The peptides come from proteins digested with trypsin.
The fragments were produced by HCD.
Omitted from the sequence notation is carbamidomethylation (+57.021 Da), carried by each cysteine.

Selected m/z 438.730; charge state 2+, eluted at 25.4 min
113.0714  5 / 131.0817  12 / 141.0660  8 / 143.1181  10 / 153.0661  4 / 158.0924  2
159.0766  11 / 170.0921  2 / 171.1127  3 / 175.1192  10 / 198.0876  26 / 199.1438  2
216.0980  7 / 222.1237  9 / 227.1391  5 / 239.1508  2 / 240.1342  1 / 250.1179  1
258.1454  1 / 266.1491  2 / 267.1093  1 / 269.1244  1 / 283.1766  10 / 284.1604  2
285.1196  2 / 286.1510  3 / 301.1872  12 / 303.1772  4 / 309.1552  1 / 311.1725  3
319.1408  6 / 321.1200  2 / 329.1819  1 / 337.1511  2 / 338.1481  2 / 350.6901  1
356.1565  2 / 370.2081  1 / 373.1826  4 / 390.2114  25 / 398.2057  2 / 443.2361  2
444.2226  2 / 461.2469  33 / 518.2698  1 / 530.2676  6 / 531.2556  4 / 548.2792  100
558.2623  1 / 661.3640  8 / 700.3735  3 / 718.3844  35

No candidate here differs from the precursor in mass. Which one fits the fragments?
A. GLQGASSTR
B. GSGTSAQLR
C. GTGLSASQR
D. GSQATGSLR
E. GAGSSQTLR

C, which is GTGLSASQR. Totals of matched b and y ions: 2 for A, 1 for B, 10 for C, 1 for D and 1 for E.

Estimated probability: 99%
Identified fragments:
y5	548.2792
y7	718.3844
y4	461.2469
b3-H2O	198.0876
y3	390.2114
a2	131.0817
a4	301.1872
b2	159.0766
y1	175.1192
int. GL-CO	143.1181
y4-H2O 2+	222.1237
y6	661.3640
b2-H2O	141.0660
b3	216.0980
y5-H2O	530.2676
y2	303.1772
y3-NH3	373.1826
y5-NH3	531.2556
y2-NH3	286.1510
y7-H2O	700.3735
int. GL	171.1127
b4-H2O	311.1725
y4-NH3	444.2226
y1-NH3	158.0924
y4-H2O	443.2361
b5-H2O	398.2057
y7-H2O 2+	350.6901
b4	329.1819
int. GLS-H2O	240.1342
int. GLS	258.1454